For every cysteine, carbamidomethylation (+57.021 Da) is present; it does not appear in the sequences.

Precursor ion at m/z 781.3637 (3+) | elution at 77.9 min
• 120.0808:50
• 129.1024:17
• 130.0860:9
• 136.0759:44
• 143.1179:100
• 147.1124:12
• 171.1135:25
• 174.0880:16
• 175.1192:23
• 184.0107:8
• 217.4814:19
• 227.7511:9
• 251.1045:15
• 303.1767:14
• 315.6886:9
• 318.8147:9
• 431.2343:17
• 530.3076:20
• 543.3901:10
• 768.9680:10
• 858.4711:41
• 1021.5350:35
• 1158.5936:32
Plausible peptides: {"AVNSGDYADYQHYSQLVQQR": "90%"}
PTMs: none | Formula: C101H148N30O35 | Error: -1.3 ppm | Cleavages seen: 8 of 19 | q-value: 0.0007 | Stretches of unproven order: A1-V2, N3-Q11, S14-L16
Ion assignments:
• 120.0808:50 = n/a
• 129.1024:17 = n/a
• 130.0860:9 = n/a
• 136.0759:44 = Y immonium
• 143.1179:100 = a2
• 147.1124:12 = n/a
• 171.1135:25 = b2
• 174.0880:16 = n/a
• 175.1192:23 = y1
• 184.0107:8 = n/a
• 217.4814:19 = n/a
• 227.7511:9 = n/a
• 251.1045:15 = n/a
• 303.1767:14 = y2
• 315.6886:9 = n/a
• 318.8147:9 = n/a
• 431.2343:17 = y3
• 530.3076:20 = y4
• 543.3901:10 = n/a
• 768.9680:10 = n/a
• 858.4711:41 = y7
• 1021.5350:35 = y8
• 1158.5936:32 = y9

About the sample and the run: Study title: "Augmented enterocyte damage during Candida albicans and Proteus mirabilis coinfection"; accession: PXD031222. Species listed for the study: Candida albicans and Proteus mirabilis HI4320. Sample conditions: strain: HI4320; medium: KBM cell culture medium; treatment: none (unconditioned medium); time: 5 h. The peptides come from proteins digested with trypsin. What were the spectra measured on? Q Exactive HF.